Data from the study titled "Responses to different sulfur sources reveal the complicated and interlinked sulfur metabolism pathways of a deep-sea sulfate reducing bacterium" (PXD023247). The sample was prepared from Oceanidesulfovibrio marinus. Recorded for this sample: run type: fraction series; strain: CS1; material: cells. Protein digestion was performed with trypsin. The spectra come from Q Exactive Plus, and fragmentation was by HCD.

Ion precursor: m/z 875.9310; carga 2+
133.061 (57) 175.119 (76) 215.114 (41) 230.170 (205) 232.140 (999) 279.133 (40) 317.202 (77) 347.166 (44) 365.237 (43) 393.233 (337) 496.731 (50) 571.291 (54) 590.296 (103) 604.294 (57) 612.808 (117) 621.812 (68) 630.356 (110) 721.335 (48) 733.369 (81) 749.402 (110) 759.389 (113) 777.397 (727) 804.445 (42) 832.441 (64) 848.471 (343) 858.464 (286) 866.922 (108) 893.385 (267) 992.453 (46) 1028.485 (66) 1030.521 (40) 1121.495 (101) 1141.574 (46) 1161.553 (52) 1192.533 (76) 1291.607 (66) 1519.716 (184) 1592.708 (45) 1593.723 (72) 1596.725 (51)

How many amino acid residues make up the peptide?
Length: 15 residues.

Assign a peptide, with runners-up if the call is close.
(tmt)-SGSEMGDVEAVLDGR
How sure: 0.99
Not ruled out: none

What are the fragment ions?
175.119	y1
215.114	y2-17
230.170	intact tag
232.140	y2
317.202	b1
347.166	y3
590.296	b4
630.356	y6
721.335	b5
858.464	y8
866.922	parent-18^2
893.385	b7
992.453	b8
1030.521	y10
1121.495	b9
1161.553	y11
1192.533	b10
1291.607	b11
1519.716	b13

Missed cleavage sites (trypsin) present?
Count: 0.

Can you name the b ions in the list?
b1, b4, b5, b7, b8, b9, b10, b11 and b13.